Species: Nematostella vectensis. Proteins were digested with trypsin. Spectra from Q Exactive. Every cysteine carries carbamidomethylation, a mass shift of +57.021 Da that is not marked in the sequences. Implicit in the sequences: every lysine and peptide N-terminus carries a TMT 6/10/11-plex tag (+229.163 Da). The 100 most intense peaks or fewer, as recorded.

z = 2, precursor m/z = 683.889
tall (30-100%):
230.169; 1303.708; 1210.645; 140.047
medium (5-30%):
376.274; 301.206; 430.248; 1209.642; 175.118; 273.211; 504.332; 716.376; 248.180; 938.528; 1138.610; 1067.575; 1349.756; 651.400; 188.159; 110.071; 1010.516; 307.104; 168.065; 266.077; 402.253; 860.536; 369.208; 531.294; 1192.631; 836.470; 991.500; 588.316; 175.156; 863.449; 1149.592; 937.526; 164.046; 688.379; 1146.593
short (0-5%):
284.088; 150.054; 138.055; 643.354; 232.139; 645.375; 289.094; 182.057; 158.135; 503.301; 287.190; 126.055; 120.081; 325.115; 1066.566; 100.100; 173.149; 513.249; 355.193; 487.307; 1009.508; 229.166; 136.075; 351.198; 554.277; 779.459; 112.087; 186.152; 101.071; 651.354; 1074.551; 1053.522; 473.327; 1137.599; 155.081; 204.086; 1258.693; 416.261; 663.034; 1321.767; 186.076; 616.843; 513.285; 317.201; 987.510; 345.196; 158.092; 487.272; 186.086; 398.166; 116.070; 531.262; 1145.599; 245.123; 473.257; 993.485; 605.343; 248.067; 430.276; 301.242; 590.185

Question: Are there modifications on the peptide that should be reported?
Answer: No, none to report.

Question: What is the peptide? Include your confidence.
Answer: AETGQFQK
Match probability: 99%
Next best: n/a

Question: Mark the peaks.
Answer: 376.274 is y1, 504.332 is y2, 651.400 is y3, 779.459 is y4, 937.526 is y6, 1066.566 is y7, 301.206 is b1, 430.248 is b2, 531.294 is b3, 588.316 is b4, 716.376 is b5, 863.449 is b6, 991.500 is b7, 487.307 is y2-17, 513.285 is b3-18, 273.211 is a1, 402.253 is a2, 503.301 is a3, 688.379 is a5, 101.071 is Q immonium, 120.081 is F immonium, 230.169 is cleaved tag